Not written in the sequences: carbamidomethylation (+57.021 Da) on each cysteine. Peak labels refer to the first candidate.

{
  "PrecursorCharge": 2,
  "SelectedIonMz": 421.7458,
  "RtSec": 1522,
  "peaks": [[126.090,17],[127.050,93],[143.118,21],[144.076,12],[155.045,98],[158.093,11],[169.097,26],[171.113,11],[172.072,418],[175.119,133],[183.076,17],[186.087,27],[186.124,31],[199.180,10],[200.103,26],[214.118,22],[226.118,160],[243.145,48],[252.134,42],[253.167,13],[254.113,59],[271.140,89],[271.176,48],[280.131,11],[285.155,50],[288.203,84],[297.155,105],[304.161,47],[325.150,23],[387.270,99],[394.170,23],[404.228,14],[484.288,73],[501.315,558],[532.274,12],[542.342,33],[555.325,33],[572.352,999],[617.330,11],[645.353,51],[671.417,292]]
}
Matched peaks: 175.12 -> y1 +R, 288.20 -> y2 +I, 387.27 -> y3 +V, 501.32 -> y4 +N, 572.35 -> y5 +A, 671.42 -> y6 +V, 172.07 -> b2 +GN, 271.14 -> b3 +V, 158.09 -> y1-NH3, 271.18 -> y2-NH3, 484.29 -> y4-NH3, 555.33 -> y5-NH3, 155.05 -> b2-NH3, 254.11 -> b3-NH3, 325.15 -> b4-NH3, 144.08 -> a2, 243.15 -> a3, 143.12 -> internal VA-CO, 171.11 -> internal VA, 186.09 -> internal AN, 186.12 -> internal NV-CO, 214.12 -> internal NV, 285.16 -> internal NVA
Candidates, best first:
1. GNVANVIR	99%
Molecular formula: C35H63N13O11; Explained intensity: 82%; Cleavages seen: 6 of 7; Organism: Plasmodium falciparum; Stretches of unproven order: G1-N2

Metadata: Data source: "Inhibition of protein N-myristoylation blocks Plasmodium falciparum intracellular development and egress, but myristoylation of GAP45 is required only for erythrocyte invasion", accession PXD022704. Species: Plasmodium falciparum 3D7. The sample: strain: 3D7; material: schizont-stage parasites (saponin-lysed infected erythrocytes); treatment: vehicle (DMSO); time: 11 hours labelling, 34 to 45 hours post-invasion; medium: RPMI 1640 with Albumax II; extract: YnMyr-labelled proteins, neutravidin enriched. Enzymatic digestion was performed using trypsin. The instrument in this experiment was Q Exactive.